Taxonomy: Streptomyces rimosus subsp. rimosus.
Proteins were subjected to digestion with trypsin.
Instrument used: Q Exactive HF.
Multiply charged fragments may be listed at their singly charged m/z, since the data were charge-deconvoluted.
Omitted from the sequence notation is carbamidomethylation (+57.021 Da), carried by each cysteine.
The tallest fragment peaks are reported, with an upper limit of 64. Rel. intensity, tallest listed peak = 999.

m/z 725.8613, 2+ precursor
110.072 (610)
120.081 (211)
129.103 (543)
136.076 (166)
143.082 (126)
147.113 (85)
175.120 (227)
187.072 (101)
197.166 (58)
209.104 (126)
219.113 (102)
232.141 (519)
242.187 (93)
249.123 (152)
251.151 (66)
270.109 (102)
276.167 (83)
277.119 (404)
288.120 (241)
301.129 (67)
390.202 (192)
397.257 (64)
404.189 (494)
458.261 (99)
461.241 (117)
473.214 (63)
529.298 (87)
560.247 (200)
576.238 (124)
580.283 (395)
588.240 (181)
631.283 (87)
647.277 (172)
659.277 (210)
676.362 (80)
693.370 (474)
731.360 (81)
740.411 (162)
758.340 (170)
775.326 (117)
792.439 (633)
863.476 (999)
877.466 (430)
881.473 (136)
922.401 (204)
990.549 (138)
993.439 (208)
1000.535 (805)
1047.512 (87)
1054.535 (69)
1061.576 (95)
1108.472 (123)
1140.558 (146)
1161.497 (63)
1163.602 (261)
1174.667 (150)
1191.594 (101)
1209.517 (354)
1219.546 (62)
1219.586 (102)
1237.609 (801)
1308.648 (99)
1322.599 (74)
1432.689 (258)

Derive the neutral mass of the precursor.
Using (m/z − 1.00728) × 2, the mass is 1449.708 Da.

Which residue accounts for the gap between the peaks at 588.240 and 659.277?
Between the peaks lies a gap of 71.037, matching alanine (A), for which the residue mass is 71.037.

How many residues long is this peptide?
It contains 14 residues.

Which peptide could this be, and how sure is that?
GETYHAVLGGGAYR (fairly high, 90%)

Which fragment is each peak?
110.072 [H immonium]; 136.076 [Y immonium]; 175.120 [y1]; 187.072 [b2]; 270.109 [b3-H2O]; 288.120 [b3]; 473.214 [int TYHA]; 560.247 [a5]; 580.283 [y6]; 588.240 [b5]; 631.283 [a6]; 659.277 [b6]; 693.370 [y7]; 792.439 [y8]; 863.476 [y9]; 1000.535 [y10]; 1163.602 [y11]

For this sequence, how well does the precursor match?
With a calculated m/z of 725.8573, the error comes to +5.5 ppm.

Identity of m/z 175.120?
The peak at m/z 175.120 is y1: the last residue (R), charge 1+.

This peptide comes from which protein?
Inositol-1-monophosphatase (suhB2, A0ABY3YWT5), residues 126 to 139.

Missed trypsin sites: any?
No site was missed.